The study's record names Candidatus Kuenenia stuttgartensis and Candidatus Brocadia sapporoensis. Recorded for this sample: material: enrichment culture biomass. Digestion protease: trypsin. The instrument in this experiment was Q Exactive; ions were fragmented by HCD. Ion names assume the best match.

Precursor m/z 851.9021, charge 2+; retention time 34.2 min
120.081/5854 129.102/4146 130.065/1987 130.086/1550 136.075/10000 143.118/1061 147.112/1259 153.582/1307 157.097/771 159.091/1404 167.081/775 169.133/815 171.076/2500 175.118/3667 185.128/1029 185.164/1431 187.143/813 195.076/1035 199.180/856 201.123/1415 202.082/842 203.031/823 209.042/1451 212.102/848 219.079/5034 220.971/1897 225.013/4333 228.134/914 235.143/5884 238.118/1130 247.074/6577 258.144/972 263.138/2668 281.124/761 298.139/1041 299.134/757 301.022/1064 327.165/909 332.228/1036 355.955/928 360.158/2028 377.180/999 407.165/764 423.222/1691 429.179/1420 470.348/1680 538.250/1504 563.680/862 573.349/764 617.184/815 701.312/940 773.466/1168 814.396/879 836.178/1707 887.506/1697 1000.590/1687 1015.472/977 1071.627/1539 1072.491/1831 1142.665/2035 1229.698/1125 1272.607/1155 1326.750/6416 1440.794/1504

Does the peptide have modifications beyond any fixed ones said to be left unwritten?
None.

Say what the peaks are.
136.075 [imm. Y]; 247.074 [b2]; 120.081 [imm. F]; 219.079 [a2]; 129.102 [y1-18]; 360.158 [b3]; 1072.491 [y9]; 423.222 [y3]; 130.086 [y1-17]; 538.250 [y4]; 147.112 [y1]; 1272.607 [y11]; 1015.472 [y8]; 258.144 [y2-18]; 701.312 [y5]; 814.396 [y6]

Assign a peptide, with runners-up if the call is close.
DMLASIGSNLYDFEK
P(correct): 99%
Other candidates: none
Looks chimeric with: YVNPSAAINSLLVWR, 2+, precursor 851.97. Ions: 175.118 [y1]; 263.138 [b2]; 377.180 [b3]; 573.349 [y4]; 773.466 [y6]; 887.506 [y7]; 1000.590 [y8]; 1071.627 [y9]; 1142.665 [y10]; 1229.698 [y11]; 1326.750 [y12]; 1440.794 [y13]